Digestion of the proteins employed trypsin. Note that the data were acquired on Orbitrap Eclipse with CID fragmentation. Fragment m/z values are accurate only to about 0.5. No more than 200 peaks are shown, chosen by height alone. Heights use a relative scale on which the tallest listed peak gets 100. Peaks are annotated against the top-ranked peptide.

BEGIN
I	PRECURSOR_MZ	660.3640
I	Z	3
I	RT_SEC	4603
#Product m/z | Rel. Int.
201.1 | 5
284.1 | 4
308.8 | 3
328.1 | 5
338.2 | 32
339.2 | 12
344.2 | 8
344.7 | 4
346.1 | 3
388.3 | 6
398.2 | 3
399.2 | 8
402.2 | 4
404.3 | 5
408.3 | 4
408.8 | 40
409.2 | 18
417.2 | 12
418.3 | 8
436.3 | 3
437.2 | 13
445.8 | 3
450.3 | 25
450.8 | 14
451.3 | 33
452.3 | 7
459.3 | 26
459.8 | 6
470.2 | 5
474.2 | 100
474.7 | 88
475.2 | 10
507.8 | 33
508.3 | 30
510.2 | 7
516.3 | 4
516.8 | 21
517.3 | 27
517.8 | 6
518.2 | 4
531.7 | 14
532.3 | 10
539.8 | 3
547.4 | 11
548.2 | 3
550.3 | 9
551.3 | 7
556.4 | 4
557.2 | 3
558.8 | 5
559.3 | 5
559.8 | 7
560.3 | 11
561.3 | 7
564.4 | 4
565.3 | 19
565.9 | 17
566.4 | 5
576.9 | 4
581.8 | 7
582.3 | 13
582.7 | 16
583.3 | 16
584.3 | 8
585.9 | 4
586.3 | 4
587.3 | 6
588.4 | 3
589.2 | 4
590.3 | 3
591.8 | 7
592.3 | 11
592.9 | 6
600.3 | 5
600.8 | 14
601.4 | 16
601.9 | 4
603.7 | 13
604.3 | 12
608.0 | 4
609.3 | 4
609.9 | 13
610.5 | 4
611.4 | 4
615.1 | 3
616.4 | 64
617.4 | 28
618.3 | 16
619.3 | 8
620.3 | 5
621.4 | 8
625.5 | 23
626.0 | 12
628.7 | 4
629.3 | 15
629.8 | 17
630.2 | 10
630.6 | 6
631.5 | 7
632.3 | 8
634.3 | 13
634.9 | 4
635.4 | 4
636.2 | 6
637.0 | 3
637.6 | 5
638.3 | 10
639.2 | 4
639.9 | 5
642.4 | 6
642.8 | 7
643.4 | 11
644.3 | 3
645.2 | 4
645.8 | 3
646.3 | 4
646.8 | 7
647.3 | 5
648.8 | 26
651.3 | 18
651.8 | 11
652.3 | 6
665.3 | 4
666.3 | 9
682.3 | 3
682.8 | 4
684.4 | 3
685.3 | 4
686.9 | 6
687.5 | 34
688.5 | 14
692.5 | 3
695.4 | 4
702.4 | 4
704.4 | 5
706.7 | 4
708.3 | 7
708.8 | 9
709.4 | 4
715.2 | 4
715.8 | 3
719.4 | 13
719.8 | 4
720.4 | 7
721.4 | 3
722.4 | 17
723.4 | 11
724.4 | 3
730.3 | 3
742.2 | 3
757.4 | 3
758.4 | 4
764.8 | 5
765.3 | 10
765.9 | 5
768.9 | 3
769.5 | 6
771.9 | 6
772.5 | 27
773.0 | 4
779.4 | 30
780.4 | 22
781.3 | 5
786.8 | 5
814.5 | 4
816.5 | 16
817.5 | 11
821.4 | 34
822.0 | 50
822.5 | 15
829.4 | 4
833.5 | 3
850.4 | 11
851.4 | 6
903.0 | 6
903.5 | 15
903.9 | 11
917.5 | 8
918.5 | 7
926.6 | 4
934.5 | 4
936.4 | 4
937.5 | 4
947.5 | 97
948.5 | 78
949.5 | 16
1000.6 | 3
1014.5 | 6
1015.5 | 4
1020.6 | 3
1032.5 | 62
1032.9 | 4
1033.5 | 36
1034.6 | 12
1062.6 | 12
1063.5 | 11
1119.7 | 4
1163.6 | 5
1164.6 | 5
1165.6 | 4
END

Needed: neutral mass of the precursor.
1978.070 Da, from (m/z − 1.00728) × 3.

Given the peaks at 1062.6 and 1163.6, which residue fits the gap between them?
That is a gap of 101.0, so it matches threonine (T) (residue mass 101.0).

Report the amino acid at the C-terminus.
Arginine [R].

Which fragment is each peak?
338.2  y2
404.3  b1
408.8  b5++
437.2  y3
474.2  y9++
517.3  b2
531.7  y10++
550.3  y4
565.3  b8++
582.3  y11++
600.8  b9++
616.4  b3
617.4  b3 isotope
629.3  b10++
687.5  b4
688.5  b4 isotope
722.4  y6
779.4  y7
816.5  b5
821.4  b14++
850.4  y8
851.4  y8 isotope
917.5  b6
947.5  y9
1032.5  b7
1062.6  y10
1163.6  y11

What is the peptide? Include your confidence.
(tmtpro)-VLVAETDPAGGDLVYR
How sure: 99%

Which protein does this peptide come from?
Uncharacterized protein (KY5_4675, A0A291QE07), residues 30 to 45.

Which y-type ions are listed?
y2, y3, y4, y6, y7, y8, y9, y10 and y11.

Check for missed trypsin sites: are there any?
None were missed.

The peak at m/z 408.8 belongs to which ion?
m/z 408.8, ion b5++, the first 5 residues (VLVAE), charge 2+.